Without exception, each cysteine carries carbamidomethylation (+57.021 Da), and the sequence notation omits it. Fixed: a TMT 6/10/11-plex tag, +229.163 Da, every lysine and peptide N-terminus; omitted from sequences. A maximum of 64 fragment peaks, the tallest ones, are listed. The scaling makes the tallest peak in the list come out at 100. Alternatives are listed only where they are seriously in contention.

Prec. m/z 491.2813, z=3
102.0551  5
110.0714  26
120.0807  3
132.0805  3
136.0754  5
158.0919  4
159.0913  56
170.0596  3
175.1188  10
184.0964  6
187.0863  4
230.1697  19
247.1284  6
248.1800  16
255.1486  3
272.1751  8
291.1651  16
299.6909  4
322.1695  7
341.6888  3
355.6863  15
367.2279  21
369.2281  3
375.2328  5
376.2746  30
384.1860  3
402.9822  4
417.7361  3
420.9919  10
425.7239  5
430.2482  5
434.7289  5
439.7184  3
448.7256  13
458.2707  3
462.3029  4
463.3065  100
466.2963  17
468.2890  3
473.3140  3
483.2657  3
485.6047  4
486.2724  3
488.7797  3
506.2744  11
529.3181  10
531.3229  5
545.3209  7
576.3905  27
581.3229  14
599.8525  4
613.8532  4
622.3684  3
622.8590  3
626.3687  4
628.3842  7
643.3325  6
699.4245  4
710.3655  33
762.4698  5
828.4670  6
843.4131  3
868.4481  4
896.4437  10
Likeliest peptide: HVDEWISK
Certainty: 99%
Precursor error: -1.1 ppm
Bonds covered: 7 of 7
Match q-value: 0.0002
Protein's organism: Oceanidesulfovibrio marinus
Neutral mass: 1470.822 Da
Stretches of unproven order: none
Interpreted peaks:
102.0551  5 "Imm-E"
110.0714  26 "Imm-H"
120.0807  3 "n/a"
132.0805  3 "n/a"
136.0754  5 "n/a"
158.0919  4 "n/a"
159.0913  56 "Imm-W"
170.0596  3 "n/a"
175.1188  10 "n/a"
184.0964  6 "n/a"
187.0863  4 "n/a"
230.1697  19 "cleaved tag"
247.1284  6 "n/a"
248.1800  16 "n/a"
255.1486  3 "n/a"
272.1751  8 "n/a"
291.1651  16 "b3^2"
299.6909  4 "n/a"
322.1695  7 "n/a"
341.6888  3 "n/a"
355.6863  15 "b4^2"
367.2279  21 "b1"
369.2281  3 "n/a"
375.2328  5 "n/a"
376.2746  30 "y1"
384.1860  3 "n/a"
402.9822  4 "n/a"
417.7361  3 "n/a"
420.9919  10 "n/a"
425.7239  5 "n/a"
430.2482  5 "n/a"
434.7289  5 "n/a"
439.7184  3 "b5-H2O^2"
448.7256  13 "b5^2"
458.2707  3 "n/a"
462.3029  4 "n/a"
463.3065  100 "y2"
466.2963  17 "b2"
468.2890  3 "n/a"
473.3140  3 "n/a"
483.2657  3 "n/a"
485.6047  4 "parent-NH3^3"
486.2724  3 "n/a"
488.7797  3 "n/a"
506.2744  11 "n/a"
529.3181  10 "n/a"
531.3229  5 "n/a"
545.3209  7 "n/a"
576.3905  27 "y3"
581.3229  14 "b3"
599.8525  4 "n/a"
613.8532  4 "n/a"
622.3684  3 "n/a"
622.8590  3 "n/a"
626.3687  4 "n/a"
628.3842  7 "n/a"
643.3325  6 "n/a"
699.4245  4 "n/a"
710.3655  33 "b4"
762.4698  5 "y4"
828.4670  6 "n/a"
843.4131  3 "n/a"
868.4481  4 "a5"
896.4437  10 "b5"

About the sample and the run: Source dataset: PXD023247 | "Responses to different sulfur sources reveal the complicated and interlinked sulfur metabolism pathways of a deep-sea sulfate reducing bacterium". Material from Oceanidesulfovibrio marinus was analysed. Sample details: run type: fraction series; strain: CS1; material: cells. The proteins underwent trypsin digestion. Recorded with HCD fragmentation (instrument: Q Exactive Plus).